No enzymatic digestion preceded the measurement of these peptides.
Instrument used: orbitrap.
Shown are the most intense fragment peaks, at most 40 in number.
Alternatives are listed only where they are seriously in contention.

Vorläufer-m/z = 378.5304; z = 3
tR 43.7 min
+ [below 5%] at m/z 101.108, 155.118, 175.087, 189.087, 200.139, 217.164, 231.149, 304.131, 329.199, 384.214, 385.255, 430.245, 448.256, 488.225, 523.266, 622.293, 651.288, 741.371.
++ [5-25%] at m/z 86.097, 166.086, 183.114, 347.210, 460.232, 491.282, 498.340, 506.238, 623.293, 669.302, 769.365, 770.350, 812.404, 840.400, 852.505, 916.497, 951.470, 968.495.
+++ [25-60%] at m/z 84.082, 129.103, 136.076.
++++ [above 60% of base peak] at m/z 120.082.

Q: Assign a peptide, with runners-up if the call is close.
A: KAFTYRSNF
Confidence in the match: confident, 99%
Other candidates: none close

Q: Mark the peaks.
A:
- y1+, 166.086
- y4+, 523.266
- b2+, 200.139
- b3+, 347.210
- b4+, 448.256
- b6++, 384.214
- b8+, 968.495
- y4-NH3+, 506.238
- y5-NH3+, 669.302
- y6-H2O+, 769.365
- y6-NH3+, 770.350
- b2-NH3+, 183.114
- b3-H2O+, 329.199
- b4-H2O+, 430.245
- b8-NH3+, 951.470
- a1+, 101.108
- immonium K-NH3, 84.082
- immonium F, 120.082
- immonium Y, 136.076

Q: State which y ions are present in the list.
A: y1 and y4.